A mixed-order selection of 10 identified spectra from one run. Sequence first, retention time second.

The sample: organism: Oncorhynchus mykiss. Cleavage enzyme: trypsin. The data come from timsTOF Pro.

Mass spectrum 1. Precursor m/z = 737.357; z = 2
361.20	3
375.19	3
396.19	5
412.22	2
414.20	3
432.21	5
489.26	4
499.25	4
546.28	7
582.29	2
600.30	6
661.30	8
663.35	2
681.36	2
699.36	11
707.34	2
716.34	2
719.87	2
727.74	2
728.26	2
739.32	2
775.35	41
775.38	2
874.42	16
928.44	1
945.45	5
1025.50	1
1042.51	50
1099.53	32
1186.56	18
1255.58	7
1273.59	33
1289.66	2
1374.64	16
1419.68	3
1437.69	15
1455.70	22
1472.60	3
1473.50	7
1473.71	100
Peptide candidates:
  VTSSGPAVNDGQWR [0.99]
Peaks accounted for:
361.20 y2
489.26 y3
546.28 y4
661.30 y5
775.35 y6
874.42 y7
945.45 y8
1042.51 y9
1099.53 y10
1186.56 y11
1273.59 y12
1374.64 y13
375.19 b4
432.21 b5
600.30 b7
699.36 b8
928.44 b10
1255.58 y12-H2O
414.20 b5-H2O
582.29 b7-H2O
681.36 b8-H2O
1473.71 parent
Retention time: 19.1 min

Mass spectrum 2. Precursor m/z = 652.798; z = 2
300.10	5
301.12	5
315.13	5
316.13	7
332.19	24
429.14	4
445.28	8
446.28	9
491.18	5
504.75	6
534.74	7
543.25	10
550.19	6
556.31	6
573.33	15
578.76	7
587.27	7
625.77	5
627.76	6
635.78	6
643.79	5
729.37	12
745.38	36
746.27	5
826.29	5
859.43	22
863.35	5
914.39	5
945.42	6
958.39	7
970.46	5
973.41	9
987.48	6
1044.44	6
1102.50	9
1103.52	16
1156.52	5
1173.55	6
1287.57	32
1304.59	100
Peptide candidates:
  MADQNGDQIANK [0.99]
Peaks accounted for:
332.19 y3
445.28 y4
573.33 y5
745.38 y7
859.43 y8
987.48 y9
1102.50 y10
1173.55 y11
587.27 y11++
973.41 b9
1044.44 b10
556.31 y5-NH3
970.46 y9-NH3
543.25 y10-NH3++
1156.52 y11-NH3
578.76 y11-NH3++
300.10 b3-H2O
429.14 b4-NH3
643.79 parent-H2O++
1304.59 parent
Retention time: 10.1 min

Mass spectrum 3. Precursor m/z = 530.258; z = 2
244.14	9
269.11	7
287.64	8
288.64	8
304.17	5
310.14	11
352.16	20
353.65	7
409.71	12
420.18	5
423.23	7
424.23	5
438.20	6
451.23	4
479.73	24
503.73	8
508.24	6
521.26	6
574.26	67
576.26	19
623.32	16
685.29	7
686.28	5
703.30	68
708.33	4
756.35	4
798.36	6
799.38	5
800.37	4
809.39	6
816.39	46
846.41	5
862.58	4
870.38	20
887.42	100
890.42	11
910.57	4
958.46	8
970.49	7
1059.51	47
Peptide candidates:
  TAALEHMMR [0.99]
Peaks accounted for:
574.26 y4
287.64 y4++
703.30 y5
352.16 y5++
816.39 y6
887.42 y7
958.46 y8
479.73 y8++
623.32 b6
420.18 y3-NH3
685.29 y5-H2O
686.28 y5-NH3
798.36 y6-H2O
521.26 parent-H2O++
1059.51 parent
451.23 int. ALEH
Retention time: 15.6 min

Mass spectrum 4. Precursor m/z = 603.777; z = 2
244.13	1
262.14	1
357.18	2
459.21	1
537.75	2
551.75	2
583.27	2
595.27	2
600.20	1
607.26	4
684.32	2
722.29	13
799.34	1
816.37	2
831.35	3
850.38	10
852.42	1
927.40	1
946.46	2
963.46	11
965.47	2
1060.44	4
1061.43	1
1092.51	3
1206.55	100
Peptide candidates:
  NEIKDESEDK [0.99]
Peaks accounted for:
262.14 y2
607.26 y5
722.29 y6
850.38 y7
963.46 y8
1092.51 y9
357.18 b3
816.37 b7
1060.44 b9
244.13 y2-H2O
537.75 y9-H2O++
583.27 b5-NH3
799.34 b7-NH3
927.40 b8-H2O
595.27 parent-NH3++
1206.55 parent
Retention time: 3.6 min

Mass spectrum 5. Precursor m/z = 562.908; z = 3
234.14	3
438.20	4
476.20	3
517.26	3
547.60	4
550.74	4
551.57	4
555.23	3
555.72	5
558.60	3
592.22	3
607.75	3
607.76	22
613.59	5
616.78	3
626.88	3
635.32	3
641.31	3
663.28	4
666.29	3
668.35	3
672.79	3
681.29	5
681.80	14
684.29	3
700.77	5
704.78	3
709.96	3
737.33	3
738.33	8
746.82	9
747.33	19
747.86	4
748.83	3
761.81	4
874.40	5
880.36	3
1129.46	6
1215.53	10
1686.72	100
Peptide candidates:
  GHMFPNEHASDTESK [0.90]
Peaks accounted for:
234.14 y2
666.29 y6
737.33 y7
874.40 y8
607.76 y11++
681.29 y12++
746.82 y13++
684.29 b6
550.74 y10-NH3++
672.79 y12-NH3++
761.81 b14-H2O++
1686.72 parent
Retention time: 10.7 min

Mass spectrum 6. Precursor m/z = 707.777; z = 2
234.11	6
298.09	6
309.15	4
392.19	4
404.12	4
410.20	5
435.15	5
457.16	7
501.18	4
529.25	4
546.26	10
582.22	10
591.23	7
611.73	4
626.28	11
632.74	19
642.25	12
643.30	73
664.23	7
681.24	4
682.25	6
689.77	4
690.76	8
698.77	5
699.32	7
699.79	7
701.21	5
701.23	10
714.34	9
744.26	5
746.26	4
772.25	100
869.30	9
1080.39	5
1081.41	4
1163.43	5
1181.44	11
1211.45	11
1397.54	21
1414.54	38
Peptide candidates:
  C[Carbamidomethyl]HNC[Carbamidomethyl]EAPPNTTN [0.99]
Peaks accounted for:
234.11 y2
546.26 y5
643.30 y6
714.34 y7
298.09 b2
701.21 b5
772.25 b6
869.30 b7
435.15 b7++
1080.39 b9
1181.44 b10
591.23 b10++
626.28 y6-NH3
1163.43 b10-H2O
582.22 b10-H2O++
632.74 b11-H2O++
698.77 parent-H2O++
1414.54 parent
309.15 int. PPN
404.12 int. NC[Carbamidomethyl]E
Retention time: 7.3 min

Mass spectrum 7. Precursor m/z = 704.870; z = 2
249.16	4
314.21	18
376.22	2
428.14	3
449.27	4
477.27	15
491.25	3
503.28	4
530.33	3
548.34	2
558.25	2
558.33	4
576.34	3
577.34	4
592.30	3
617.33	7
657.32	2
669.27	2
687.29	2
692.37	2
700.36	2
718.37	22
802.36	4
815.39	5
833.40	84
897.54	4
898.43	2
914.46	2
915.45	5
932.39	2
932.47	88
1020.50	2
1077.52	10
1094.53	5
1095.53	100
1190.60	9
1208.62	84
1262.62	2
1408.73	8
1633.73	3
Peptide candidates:
  SIIYVDTNNIEK [0.99]
Peaks accounted for:
503.28 y4
617.33 y5
718.37 y6
833.40 y7
932.47 y8
1095.53 y9
1208.62 y10
314.21 b3
477.27 b4
576.34 b5
1020.50 b9
1262.62 b11
700.36 y6-H2O
815.39 y7-H2O
914.46 y8-H2O
915.45 y8-NH3
1077.52 y9-H2O
1190.60 y10-H2O
558.33 b5-H2O
449.27 a4
548.34 a5
1408.73 parent
491.25 int. IYVD
Retention time: 28.0 min

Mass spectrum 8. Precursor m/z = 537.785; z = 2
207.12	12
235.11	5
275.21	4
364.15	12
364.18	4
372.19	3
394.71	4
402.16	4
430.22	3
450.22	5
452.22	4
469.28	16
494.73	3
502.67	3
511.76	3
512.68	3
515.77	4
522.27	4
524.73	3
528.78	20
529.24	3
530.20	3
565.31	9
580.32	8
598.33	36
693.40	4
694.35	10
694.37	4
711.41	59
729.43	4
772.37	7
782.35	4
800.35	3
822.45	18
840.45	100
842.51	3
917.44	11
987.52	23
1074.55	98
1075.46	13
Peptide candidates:
  SFEIEGHKK [0.99]
Peaks accounted for:
275.21 y2
469.28 y4
598.33 y5
711.41 y6
840.45 y7
987.52 y8
364.15 b3
800.35 b7
580.32 y5-H2O
693.40 y6-H2O
822.45 y7-H2O
782.35 b7-H2O
528.78 parent-H2O++
1074.55 parent
452.22 int. EGHK
Retention time: 7.7 min

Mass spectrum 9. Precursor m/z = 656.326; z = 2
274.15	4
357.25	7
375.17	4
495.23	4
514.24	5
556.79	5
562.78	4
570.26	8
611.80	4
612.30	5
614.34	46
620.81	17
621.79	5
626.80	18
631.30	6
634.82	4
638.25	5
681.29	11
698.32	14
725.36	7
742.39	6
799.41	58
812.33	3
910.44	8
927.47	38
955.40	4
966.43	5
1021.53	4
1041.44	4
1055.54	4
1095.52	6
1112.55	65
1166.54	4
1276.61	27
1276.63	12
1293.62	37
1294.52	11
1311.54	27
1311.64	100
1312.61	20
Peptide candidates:
  AQGQQGQPC[Carbamidomethyl]PLK [0.99]
Peaks accounted for:
357.25 y3
614.34 y5
742.39 y6
799.41 y7
927.47 y8
1055.54 y9
1112.55 y10
556.79 y10++
620.81 y11++
570.26 b6
698.32 b7
955.40 b9
725.36 y6-NH3
910.44 y8-NH3
1095.52 y10-NH3
612.30 y11-NH3++
495.23 b5-H2O
681.29 b7-NH3
1311.64 parent
Retention time: 10.5 min

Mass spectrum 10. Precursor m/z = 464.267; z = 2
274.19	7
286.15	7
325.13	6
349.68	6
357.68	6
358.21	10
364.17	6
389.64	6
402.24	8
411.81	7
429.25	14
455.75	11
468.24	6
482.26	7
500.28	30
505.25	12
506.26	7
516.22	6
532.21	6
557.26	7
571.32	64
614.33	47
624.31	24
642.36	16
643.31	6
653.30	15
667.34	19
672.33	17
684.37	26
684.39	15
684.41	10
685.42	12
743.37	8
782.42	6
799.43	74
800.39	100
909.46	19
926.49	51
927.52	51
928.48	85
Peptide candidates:
  KDIAAGQPK [0.99]
Peaks accounted for:
429.25 y4
500.28 y5
571.32 y6
684.39 y7
799.43 y8
684.37 b7
782.42 y8-NH3
482.26 b5-NH3
667.34 b7-NH3
455.75 parent-NH3++
927.52 parent
Retention time: 1.2 min